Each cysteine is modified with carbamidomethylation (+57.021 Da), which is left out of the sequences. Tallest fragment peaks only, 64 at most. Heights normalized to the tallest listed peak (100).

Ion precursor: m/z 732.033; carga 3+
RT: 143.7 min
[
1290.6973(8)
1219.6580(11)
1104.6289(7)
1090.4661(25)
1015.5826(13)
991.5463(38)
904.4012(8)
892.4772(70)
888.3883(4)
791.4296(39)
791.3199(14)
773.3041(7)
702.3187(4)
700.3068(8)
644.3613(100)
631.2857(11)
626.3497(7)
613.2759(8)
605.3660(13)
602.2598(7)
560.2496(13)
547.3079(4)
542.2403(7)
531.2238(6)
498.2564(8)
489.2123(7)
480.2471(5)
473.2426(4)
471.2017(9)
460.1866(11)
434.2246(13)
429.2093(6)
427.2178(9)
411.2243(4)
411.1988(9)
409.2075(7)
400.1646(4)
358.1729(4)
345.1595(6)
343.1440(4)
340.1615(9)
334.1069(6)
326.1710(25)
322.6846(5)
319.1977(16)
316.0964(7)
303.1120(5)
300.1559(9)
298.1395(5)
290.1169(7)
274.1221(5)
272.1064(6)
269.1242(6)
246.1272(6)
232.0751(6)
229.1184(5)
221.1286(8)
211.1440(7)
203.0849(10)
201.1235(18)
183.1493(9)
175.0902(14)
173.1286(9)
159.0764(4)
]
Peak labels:
y3 +TAK	319.1977
y4 +D	434.2246
y5 +L	547.3079
y6 +P	644.3613
y6++	322.6846
y7 +F	791.4296
y8 +T	892.4772
y9 +V	991.5463
y10 +I	1104.6289
y11 +D	1219.6580
y12 +A	1290.6973
b2 +MA	203.0849
b3 +S	290.1169
b6 +AGA	489.2123
b7 +A	560.2496
b8 +A	631.2857
b9 +C	791.3199
b10 +I	904.4012
b12 +AD	1090.4661
y2-NH3	201.1235
y6-H2O	626.3497
b3-H2O	272.1064
b4-H2O	343.1440
b5-H2O	400.1646
b6-H2O	471.2017
b7-H2O	542.2403
b8-H2O	613.2759
b9-H2O	773.3041
a2	175.0902
int AS	159.0764
int PL-CO	183.1493
int PL	211.1440
int DI	229.1184
int AC	232.0751
int CI-CO	246.1272
int CI	274.1221
int IAD	300.1559
int AAC	303.1120
int PLD	326.1710
int ACI	345.1595
int PLDT	427.2178
int CIAD	460.1866
int FPLD	473.2426
int PLDTA	498.2564
Possible sequences:
#1 MASAGAAACIADIVTFPLDTAK (very strong)
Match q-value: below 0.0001; Source protein: Dicarboxylate carrier UCP2 (ucp1, A0A8C4F8S6); Position in protein: 17-38; Taxon: Dicentrarchus labrax; Neutral mass: 2193.077 Da

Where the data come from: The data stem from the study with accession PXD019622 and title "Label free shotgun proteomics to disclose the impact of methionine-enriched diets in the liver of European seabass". The sample was obtained from Dicentrarchus labrax. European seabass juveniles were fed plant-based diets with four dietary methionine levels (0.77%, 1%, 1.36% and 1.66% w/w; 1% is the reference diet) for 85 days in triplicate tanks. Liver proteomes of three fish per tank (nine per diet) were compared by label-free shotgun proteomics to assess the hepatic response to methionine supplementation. Recorded for this sample: material: liver; time: 85 days of feeding. Enzyme: trypsin. The data come from Q Exactive.